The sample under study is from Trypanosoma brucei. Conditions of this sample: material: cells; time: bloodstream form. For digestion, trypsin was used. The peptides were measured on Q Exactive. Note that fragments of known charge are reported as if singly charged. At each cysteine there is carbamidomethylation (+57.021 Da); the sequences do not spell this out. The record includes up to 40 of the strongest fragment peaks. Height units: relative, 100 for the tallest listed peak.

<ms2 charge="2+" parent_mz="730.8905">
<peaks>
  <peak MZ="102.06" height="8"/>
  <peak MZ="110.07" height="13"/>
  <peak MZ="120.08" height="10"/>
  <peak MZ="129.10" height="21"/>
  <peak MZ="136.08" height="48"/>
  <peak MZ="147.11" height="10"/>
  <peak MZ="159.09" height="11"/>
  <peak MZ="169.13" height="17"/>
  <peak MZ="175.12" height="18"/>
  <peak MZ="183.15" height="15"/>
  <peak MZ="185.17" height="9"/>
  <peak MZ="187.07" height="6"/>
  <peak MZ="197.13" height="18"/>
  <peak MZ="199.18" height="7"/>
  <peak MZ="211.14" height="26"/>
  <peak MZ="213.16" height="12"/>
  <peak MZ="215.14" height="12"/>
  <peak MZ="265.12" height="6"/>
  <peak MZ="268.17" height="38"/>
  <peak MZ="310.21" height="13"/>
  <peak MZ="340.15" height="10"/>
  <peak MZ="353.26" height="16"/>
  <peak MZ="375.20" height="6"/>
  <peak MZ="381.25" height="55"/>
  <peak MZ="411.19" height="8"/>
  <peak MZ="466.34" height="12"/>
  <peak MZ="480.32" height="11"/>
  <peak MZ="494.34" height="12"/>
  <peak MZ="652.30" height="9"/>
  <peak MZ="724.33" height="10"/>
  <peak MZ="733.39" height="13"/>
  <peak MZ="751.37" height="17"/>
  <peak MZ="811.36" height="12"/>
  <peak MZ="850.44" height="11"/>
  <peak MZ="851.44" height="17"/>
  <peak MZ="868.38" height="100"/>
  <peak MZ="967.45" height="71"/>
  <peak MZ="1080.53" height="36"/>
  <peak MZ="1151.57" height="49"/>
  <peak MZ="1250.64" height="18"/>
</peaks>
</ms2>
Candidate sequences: {"LPVALVGSGYEAER": "99%"}
Calculated mass: 1459.7671 Da
Intensity explained: 78%
Source protein: non-specific serine/threonine protein kinase (Tb05.26K5.430, Q57ZV8)
Position in protein: 20-33
Protein's organism: Trypanosoma brucei
Measured neutral mass: 1459.766 Da
Order not fixed by the main ion series: L1-P2, G9-E11, A12-E13
Marked peaks: {"Imm-E": 102.06, "Imm-Y": 136.08, "int(PV-CO)": 169.13, "y1": 175.12, "a2": 183.15, "int(LV-CO)": 185.17, "int(PV)": 197.13, "b2": 211.14, "int(LV)": 213.16, "int(PVA)": 268.17, "b3": 310.21, "a4": 353.26, "y3": 375.20, "b4": 381.25, "a5": 466.34, "int(PVALV)": 480.32, "b5": 494.34, "y6": 724.33, "y7": 811.36, "y8": 868.38, "y9": 967.45, "y10": 1080.53, "y11": 1151.57, "y12": 1250.64}